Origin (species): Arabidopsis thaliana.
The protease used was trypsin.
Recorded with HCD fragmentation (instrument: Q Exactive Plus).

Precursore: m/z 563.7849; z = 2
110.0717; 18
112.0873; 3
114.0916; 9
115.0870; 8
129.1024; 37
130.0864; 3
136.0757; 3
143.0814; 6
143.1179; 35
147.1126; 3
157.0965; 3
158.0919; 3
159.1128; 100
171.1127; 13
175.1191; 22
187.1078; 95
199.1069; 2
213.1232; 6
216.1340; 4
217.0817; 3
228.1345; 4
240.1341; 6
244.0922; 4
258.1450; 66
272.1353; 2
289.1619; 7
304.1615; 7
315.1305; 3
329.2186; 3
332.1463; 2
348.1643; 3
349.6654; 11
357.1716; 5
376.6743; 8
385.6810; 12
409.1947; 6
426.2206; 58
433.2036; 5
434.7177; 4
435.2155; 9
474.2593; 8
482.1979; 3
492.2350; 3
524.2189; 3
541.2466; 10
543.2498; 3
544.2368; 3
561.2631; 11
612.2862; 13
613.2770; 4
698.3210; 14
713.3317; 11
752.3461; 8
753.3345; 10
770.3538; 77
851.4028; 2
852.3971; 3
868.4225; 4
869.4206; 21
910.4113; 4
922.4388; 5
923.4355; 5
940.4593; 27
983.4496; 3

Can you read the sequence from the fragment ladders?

The precursor, m/z 563.7849 with charge state 2+, has neutral mass 1125.555 Da.

y ladder as read from the C-terminus, with water plus a proton (19.018) as the base:
y1 175.1191: +156.1013 = R
y2 289.1619: +114.0428 = N
y3 426.2206: +137.0587 = H
y4 541.2466: +115.0260 = D
y5 612.2862: +71.0396 = A
y6 713.3317: +101.0455 = T
y7 770.3538: +57.0221 = G
y8 869.4206: +99.0668 = V
y9 940.4593: +71.0387 = A
Between the last y ion and the whole peptide (MH+): 186.10 = a gap that fits S + V (order open)

b series | from N-terminus | start H+ (1.007):
b2 187.1078: +186.1005 = a gap that fits S + V (order open)
b3 258.1450: +71.0372 = A

Together the steps give <gap 186.1005>AVGTADHNR, with each open stretch written as its mass.

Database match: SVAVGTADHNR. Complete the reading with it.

SV weighs 186.100, for the gap of 186.1005.
Peptide mass: 1125.553 Da (calculated).

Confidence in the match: very high, 99%
Interpreted peaks:
m/z 159.11: a2
m/z 187.11: b2
m/z 770.35: y7
m/z 258.15: b3
m/z 426.22: y3
m/z 129.10: internal-VG-CO
m/z 143.12: internal-VA-CO
m/z 940.46: y9
m/z 175.12: y1
m/z 869.42: y8
m/z 110.07: imm H
m/z 171.11: internal-VA
m/z 612.29: y5
m/z 385.68: y7++
m/z 713.33: y6
m/z 541.25: y4
m/z 753.33: y7-NH3
m/z 435.22: y8++
m/z 376.67: y7-H2O++
m/z 752.35: y7-H2O
m/z 289.16: y2
m/z 409.19: y3-NH3
m/z 240.13: b3-H2O
m/z 923.44: y9-NH3
m/z 357.17: y6++
m/z 228.13: internal-AVG
m/z 524.22: y4-NH3
m/z 112.09: imm R-NH3
m/z 348.16: y6-H2O++
m/z 157.10: internal-VG
m/z 852.40: y8-NH3
m/z 158.09: y1-NH3
m/z 272.14: y2-NH3